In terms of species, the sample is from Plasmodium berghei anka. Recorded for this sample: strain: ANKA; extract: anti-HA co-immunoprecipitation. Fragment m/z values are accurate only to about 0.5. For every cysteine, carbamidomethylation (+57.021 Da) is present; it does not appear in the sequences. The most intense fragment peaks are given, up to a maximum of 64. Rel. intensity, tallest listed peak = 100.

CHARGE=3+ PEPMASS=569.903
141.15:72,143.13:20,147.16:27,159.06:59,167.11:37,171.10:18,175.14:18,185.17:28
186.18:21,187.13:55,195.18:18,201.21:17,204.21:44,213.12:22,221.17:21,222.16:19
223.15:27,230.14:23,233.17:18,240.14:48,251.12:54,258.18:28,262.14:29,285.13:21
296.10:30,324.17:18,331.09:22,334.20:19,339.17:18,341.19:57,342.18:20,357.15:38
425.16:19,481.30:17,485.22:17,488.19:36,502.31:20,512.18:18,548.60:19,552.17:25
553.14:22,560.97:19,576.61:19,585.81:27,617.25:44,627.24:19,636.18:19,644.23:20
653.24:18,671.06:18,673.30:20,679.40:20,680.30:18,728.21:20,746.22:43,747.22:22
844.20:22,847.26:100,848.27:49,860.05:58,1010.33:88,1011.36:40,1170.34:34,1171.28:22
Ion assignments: y1 147.16; y2 204.21; y3 341.19; y3²⁺ 171.10; y4 488.19; y5 617.25; y6 746.22; y7 847.26; y8 1010.33; y9 1170.34; y9²⁺ 585.81; y10²⁺ 636.18; b2 187.13; y3-NH3 324.17; y6-H2O 728.21; a2 159.06; y6 isotope 747.22; y7 isotope 848.27; y8 isotope 1011.36; y9 isotope 1171.28
Call: ADYSTCYTEEFHGK, probability 99%
Modifications: only the fixed ones
Explained intensity: 43%
Bonds covered: 11 of 13
Stretches of unproven order: A1-D2, Y3-S4